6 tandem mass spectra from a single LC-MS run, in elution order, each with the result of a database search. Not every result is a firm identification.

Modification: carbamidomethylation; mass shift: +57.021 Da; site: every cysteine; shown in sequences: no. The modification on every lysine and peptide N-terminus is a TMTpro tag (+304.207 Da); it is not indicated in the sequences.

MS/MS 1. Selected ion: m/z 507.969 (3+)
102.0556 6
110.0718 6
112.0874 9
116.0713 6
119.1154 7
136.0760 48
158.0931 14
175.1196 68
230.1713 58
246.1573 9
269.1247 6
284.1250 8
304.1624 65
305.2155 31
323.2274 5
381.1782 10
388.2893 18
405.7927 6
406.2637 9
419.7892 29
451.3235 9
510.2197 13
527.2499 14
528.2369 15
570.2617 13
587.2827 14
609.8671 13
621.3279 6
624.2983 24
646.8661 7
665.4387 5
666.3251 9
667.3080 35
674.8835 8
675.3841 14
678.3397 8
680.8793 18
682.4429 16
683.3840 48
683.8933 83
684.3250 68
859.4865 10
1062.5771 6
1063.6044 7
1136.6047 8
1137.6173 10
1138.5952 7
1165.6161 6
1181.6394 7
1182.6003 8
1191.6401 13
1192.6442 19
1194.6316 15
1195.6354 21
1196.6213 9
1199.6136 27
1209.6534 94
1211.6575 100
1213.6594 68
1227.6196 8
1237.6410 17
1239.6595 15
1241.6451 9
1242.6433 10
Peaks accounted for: E immonium = 102.06, R-NH3 immonium = 112.09, y1-NH3+ = 158.09, y1+ = 175.12, int PGE = 284.13, y2+ = 304.16, tag ion = 305.22, int PPGE = 381.18, b1+ = 406.26, b2++ = 419.79, int PPGEE = 510.22, y5-NH3+ = 570.26, y5+ = 587.28, b6++ = 609.87, y6-H2O+ = 666.33, y6-NH3+ = 667.31, y6+ = 684.33
Candidates:
  TKPPGEER [0.99]

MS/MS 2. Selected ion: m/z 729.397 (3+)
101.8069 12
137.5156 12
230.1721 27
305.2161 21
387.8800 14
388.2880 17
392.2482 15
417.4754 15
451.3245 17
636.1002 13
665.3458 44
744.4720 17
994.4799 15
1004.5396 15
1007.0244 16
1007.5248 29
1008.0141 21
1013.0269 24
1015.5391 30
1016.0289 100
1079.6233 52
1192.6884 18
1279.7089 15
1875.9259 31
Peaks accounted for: tag ion = 305.22, b1+ = 392.25, y1+ = 451.32, b4+ = 665.35, y4-NH3+ = 744.47, b7+ = 994.48, y8+ = 1079.62, y9+ = 1192.69
Candidates:
  STGDSQNLGSSSPGRK [0.90]

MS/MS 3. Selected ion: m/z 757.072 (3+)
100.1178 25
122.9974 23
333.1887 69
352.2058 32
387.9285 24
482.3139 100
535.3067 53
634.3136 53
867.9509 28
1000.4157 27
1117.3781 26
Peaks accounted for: y3+ = 333.19, b2+ = 535.31, y6+ = 634.31, y14++ = 867.95
Candidates:
  TEPPASSNKDSVDSAR [0.60]

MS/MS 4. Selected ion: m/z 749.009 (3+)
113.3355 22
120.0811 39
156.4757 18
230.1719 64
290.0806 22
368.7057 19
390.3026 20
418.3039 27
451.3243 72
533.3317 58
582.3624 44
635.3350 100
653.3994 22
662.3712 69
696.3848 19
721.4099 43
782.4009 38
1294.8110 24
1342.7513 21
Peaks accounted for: F immonium = 120.08, int CE = 290.08, y1+ = 451.32, y2+ = 582.36, b3+ = 635.34, y3+ = 653.40, b4+ = 782.40
Candidates:
  SQDFCCEGCGSAMK [0.90]

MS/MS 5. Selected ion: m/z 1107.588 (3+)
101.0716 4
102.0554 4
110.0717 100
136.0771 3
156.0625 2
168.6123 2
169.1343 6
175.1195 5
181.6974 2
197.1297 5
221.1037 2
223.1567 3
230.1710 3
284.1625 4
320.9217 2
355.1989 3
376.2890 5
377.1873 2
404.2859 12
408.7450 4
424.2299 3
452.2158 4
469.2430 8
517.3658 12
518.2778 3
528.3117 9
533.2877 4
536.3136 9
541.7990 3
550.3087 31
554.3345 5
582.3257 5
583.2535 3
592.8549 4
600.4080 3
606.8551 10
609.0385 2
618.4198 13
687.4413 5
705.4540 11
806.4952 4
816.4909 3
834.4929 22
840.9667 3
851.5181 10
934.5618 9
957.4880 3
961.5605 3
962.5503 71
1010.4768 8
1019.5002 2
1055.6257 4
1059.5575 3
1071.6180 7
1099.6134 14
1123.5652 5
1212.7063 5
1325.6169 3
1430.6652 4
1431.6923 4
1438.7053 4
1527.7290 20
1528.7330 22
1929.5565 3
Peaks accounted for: Q immonium = 101.07, E immonium = 102.06, H immonium = 110.07, Y immonium = 136.08, int PV-CO = 169.13, y1+ = 175.12, int PV = 197.13, int PVS = 284.16, int PVSA = 355.20, a1+ = 376.29, b1+ = 404.29, int PVSAN = 469.24, b2+ = 517.37, y5+ = 533.29, b7-NH3++ = 541.80, b7++ = 550.31, int PVSANL = 582.33, b3-H2O+ = 600.41, b8++ = 606.86, b3+ = 618.42, b4-H2O+ = 687.44, b4+ = 705.45, a5+ = 806.50, b5-H2O+ = 816.49, b5+ = 834.49, b13++ = 840.97, a6+ = 934.56, b6+ = 962.55, y9+ = 1010.48, a7+ = 1071.62, b7+ = 1099.61, y10+ = 1123.57, b8+ = 1212.71, y12-H2O+ = 1325.62, y13+ = 1430.67, y14+ = 1527.73, y14+ isotope = 1528.73
Candidates:
  VLTSEQHIPVSANLPSGYLGYQELGMGR [0.99]

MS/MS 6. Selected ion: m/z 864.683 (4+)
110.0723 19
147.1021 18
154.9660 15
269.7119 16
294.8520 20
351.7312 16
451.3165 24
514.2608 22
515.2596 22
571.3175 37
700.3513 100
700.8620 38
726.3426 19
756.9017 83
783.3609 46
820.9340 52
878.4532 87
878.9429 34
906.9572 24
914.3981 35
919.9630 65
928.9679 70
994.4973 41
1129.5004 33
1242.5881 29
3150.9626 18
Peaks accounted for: H immonium = 110.07, y4+ = 514.26, b4++ = 571.32, b6++ = 700.35, y6+ = 726.34, b7++ = 756.90, y7+ = 783.36, b8++ = 820.93, b9++ = 878.45, y8+ = 914.40, b10-H2O++ = 919.96, b10++ = 928.97, b11++ = 994.50, y10+ = 1129.50, y11+ = 1242.59
Candidates:
  KECDEELQDTMLLLSQMGPDAHMR [0.99]

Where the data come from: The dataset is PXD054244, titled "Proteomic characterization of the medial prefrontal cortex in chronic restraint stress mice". The biological source of the sample is Mus musculus. Conditions of this sample: material: medial prefrontal cortex. Proteolysis was carried out with trypsin. Measurements were performed with Orbitrap Fusion Lumos as the instrument.